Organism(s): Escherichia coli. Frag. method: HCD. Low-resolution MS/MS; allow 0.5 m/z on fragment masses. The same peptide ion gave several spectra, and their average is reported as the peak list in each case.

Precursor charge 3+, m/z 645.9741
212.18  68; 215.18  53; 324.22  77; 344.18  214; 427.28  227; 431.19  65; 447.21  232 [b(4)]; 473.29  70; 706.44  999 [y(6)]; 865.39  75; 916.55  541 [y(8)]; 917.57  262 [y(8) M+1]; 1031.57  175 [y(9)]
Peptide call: FSPDMTPEDPIVMESIK [fairly high]
Modified residues: none; Chemical formula: C85H134N18O29S2; Theoretical neutral mass: 1934.9006 Da; Matched intensity: 72%; Bond coverage: 4 of 16; Protein: Thioredoxin/glutathione peroxidase BtuE (btuE, P06610); Taxon: Escherichia coli